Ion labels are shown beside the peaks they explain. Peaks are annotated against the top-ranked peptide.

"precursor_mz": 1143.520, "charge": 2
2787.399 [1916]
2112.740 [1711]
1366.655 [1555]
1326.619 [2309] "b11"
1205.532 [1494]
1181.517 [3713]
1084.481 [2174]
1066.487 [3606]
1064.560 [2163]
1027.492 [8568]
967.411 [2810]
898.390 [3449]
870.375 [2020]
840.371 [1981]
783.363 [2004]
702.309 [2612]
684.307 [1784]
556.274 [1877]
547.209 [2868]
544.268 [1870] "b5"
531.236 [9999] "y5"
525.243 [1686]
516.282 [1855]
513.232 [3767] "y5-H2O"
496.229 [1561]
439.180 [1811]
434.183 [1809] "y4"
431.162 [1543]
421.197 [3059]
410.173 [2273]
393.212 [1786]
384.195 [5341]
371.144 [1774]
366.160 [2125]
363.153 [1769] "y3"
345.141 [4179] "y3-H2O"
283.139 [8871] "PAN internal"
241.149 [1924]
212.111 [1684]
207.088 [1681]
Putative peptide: SLDDLQPWHSFGADSVPANTE
Confidence: 0.90
Cleavages seen: 5 of 20
Source protein: Amyloid-beta precursor protein (APP, P05067)
Taxon: Homo sapiens
Residues whose order the peaks leave open: S1-L5, Q6-F11, G12-V16, N19-E21

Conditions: The sample comes from Homo sapiens. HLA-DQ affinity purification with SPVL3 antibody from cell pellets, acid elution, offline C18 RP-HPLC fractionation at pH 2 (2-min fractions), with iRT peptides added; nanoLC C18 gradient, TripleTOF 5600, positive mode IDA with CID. Recorded for this sample: run type: fraction series; strain: IHW09093; material: HLA-homozygous B lymphoblastoid cells; medium: RPMI with 15% fetal bovine serum and sodium pyruvate; extract: HLA-DQ-bound peptides (SPVL3 antibody affinity eluate); fraction: RP-HPLC fraction 23. These peptides were analyzed without prior protease digestion. The data come from TripleTOF 5600.